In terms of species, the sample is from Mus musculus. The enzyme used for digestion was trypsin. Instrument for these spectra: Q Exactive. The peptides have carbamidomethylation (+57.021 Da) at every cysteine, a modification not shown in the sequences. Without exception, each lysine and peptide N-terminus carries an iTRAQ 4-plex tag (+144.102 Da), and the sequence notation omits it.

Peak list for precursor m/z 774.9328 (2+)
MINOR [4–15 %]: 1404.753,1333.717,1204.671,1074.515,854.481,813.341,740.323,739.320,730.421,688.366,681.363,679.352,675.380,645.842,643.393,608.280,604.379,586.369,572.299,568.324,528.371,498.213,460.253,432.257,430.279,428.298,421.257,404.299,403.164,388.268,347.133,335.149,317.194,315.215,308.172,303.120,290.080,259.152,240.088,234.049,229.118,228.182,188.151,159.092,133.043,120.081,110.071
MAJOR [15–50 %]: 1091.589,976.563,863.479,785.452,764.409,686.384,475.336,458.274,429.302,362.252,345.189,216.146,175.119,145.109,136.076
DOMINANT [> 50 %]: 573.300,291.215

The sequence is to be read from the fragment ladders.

Neutral precursor mass: 1547.851 Da, from m/z 774.9328 at charge 2+.

y series, reading in from the C-terminus, initial value water plus a proton (19.018):
y1 291.215: +272.197 = K(+144.10)
y2 362.252: +71.037 = A
y3 475.336: +113.084 = L/I
y4 604.379: +129.043 = E
y5 764.409: +160.030 = C(+57.02)
y6 863.479: +99.070 = V
y7 976.563: +113.084 = L/I
y8 1091.589: +115.026 = D
y9 1204.671: +113.082 = L/I
y10 1333.717: +129.046 = E
Mass difference, last y ion to MH+: 215.14 = A with the terminal +144.10

From the N-terminus, the b series, with one proton (1.007) as its origin:
b1 216.146: +215.139 = A with the terminal +144.10
b2 345.189: +129.043 = E
b3 458.274: +113.085 = L/I
b4 573.300: +115.026 = D
b5 686.384: +113.084 = L/I
b6 785.452: +99.068 = V

matched_peptide = AEIDLVCELAK; calculated_mass = 1547.847 Da. The mass differences alone cannot distinguish L from I.

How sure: very strong, 99%
Annotated peaks: 133.043: immonium C(cam) | 145.109: cleaved tag | 188.151: a1 | 216.146: b1 | 229.118: ID internal | 290.080: CE internal | 291.215: y1 | 317.194: a2 | 345.189: b2 | 362.252: y2 | 403.164: CEL internal | 430.279: a3 | 458.274: b3 | 475.336: y3 | 573.300: b4 | 586.369: y4-H2O | 604.379: y4 | 686.384: b5 | 764.409: y5 | 785.452: b6 | 863.479: y6 | 976.563: y7 | 1091.589: y8 | 1204.671: y9 | 1333.717: y10